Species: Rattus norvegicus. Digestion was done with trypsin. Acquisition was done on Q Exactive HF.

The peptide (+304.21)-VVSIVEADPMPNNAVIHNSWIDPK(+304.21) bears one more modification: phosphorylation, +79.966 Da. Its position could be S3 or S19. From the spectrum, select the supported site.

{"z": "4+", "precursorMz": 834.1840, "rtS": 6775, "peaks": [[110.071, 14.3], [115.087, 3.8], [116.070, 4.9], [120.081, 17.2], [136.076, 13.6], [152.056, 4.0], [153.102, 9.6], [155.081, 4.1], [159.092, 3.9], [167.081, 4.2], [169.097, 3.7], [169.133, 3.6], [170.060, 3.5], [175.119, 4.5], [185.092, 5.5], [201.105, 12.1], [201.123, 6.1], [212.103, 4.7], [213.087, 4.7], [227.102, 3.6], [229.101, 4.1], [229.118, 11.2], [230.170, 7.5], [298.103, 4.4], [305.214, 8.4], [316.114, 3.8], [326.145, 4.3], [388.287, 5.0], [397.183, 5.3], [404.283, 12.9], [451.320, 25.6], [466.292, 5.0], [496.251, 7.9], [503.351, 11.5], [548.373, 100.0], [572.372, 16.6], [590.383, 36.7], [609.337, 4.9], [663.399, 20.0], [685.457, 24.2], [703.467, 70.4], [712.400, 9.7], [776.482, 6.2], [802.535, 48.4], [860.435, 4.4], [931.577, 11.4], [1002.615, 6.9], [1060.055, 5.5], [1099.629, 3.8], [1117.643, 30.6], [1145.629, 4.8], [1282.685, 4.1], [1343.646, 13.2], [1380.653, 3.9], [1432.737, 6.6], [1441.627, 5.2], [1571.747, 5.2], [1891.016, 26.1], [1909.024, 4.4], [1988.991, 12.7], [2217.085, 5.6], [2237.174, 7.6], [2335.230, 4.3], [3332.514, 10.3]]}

The modification sits at S19, so the peptide is (+304.21)-VVSIVEADPMPNNAVIHNS(+79.97)WIDPK(+304.21). Looking at b3 at 590.383, b4 at 703.467 and b5 at 802.535, the match is with S19, not with S3.

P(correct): 0.99
Interpreted peaks:
548.37 → y2
703.47 → b4
802.54 → b5
590.38 → b3
1117.64 → b8
1891.02 → y14-H3PO4
451.32 → y1
685.46 → b4-H2O
663.40 → y3
572.37 → b3-H2O
110.07 → immonium H
404.28 → b1
1988.99 → y14
201.11 → int PM-CO
503.35 → b2
931.58 → b6
229.12 → int VE
305.21 → intact tag
496.25 → int PNNAV
1002.62 → b7
776.48 → y4
201.12 → int SI
2217.09 → y16
1060.06 → y16-H3PO4++
185.09 → int DP-CO
397.18 → int PNNA
609.34 → int PNNAVI
1145.63 → y7-H3PO4
212.10 → int PN
213.09 → int DP
298.10 → int EAD-H2O
326.15 → int PNN
1282.69 → y8-H3PO4
229.10 → int PM
1380.65 → y8
159.09 → immonium W
1099.63 → b8-H2O
316.11 → int EAD